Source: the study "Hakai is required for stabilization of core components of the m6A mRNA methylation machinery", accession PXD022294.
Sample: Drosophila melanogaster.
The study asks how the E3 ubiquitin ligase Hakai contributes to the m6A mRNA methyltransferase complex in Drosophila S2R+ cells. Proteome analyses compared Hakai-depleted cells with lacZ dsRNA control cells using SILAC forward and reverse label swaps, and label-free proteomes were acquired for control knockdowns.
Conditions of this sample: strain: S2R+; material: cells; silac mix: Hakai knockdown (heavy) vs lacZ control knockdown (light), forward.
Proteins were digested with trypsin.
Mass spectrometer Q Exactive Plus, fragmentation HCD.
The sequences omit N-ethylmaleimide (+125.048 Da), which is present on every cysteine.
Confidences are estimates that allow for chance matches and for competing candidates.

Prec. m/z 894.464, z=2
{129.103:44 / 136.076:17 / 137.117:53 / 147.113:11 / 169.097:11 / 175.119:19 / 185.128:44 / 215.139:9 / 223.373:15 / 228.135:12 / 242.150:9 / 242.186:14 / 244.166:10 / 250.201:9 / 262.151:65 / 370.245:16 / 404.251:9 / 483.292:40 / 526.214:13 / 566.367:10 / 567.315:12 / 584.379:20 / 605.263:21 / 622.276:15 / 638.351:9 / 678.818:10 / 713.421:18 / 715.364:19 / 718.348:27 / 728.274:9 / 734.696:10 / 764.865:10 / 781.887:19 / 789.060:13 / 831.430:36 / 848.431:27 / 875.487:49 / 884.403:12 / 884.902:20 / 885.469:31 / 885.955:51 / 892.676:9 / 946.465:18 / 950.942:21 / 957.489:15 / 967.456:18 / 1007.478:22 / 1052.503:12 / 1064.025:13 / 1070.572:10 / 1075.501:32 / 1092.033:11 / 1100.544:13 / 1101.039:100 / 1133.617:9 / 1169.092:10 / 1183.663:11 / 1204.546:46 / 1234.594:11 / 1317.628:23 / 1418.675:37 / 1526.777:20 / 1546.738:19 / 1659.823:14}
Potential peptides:
1. KLQTLEEDILNNDSR: secure
Modifications: none
Molecular formula: C74H126N22O29
Monoisotopic mass: 1786.9061 Da
Cleavages seen: 12 of 14
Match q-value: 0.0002
Organism: Drosophila melanogaster
Observed mass: 1786.913 Da
Annotation: 175.119: y1; 215.139: internal TL; 228.135: internal LN; 242.150: internal LQ; 242.186: b2; 262.151: y2; 370.245: b3; 566.367: b5-H2O; 584.379: b5; 605.263: y5; 713.421: b6; 718.348: y6; 764.865: y13-H2O++; 831.430: y7; 885.955: p-NH3++; 946.465: y8; 957.489: b8; 1070.572: b9; 1075.501: y9; 1183.663: b10; 1204.546: y10; 1317.628: y11; 1418.675: y12; 1526.777: b13; 1546.738: y13; 1659.823: y14